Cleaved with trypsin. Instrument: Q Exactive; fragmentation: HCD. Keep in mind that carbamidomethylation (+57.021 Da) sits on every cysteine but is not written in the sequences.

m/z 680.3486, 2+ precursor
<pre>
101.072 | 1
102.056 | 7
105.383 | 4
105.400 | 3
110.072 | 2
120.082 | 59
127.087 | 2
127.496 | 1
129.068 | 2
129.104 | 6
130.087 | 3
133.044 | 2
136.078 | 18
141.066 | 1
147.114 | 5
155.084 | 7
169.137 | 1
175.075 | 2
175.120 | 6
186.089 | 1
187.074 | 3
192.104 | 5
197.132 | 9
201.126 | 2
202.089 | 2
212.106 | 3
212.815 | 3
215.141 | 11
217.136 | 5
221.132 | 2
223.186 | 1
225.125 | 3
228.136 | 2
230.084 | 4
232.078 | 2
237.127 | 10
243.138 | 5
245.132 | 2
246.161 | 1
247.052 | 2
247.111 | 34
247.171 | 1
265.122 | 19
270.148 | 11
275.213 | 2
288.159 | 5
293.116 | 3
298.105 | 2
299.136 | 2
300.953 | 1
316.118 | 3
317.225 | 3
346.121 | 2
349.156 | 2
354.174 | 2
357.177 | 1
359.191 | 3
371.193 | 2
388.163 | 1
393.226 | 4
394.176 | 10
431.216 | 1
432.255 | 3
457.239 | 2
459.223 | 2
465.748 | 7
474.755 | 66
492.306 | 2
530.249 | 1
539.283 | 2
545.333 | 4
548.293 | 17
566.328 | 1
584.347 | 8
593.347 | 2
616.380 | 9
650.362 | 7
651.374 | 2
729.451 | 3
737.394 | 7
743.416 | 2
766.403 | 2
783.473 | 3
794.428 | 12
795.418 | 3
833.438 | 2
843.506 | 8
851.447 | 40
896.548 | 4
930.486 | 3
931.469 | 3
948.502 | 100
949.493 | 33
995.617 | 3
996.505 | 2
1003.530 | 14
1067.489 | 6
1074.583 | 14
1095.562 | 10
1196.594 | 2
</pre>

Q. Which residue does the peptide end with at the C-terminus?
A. Arginine, written R.

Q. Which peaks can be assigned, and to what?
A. y1 at 175.120; y2 at 246.161; y3 at 393.226; y4 at 492.306; y5 at 593.347; y6 at 650.362; y7 at 737.394; y8 at 794.428; y9 at 851.447; y10 at 948.502; y10^2 at 474.755; y11 at 1095.562; y11^2 at 548.293; y12 at 1196.594; b2 at 265.122; y9-H2O at 833.438; y10-H2O at 930.486; y10-NH3 at 931.469; y10-H2O^2 at 465.748; y11-H2O^2 at 539.283; b2-H2O at 247.111; b3-H2O at 394.176; a2 at 237.127; int PG-CO at 127.087; int PG at 155.084; int TV at 201.126; int PGG at 212.106; int FP-CO at 217.136; int FP at 245.132; int PGGS at 299.136; immonium F at 120.082; immonium Y at 136.078

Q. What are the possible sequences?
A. YTFPGGSGTVFAR [0.99]

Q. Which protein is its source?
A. Polypeptide N-acetylgalactosaminyltransferase 2 (GALNT2, Q10471), residues 367 to 379.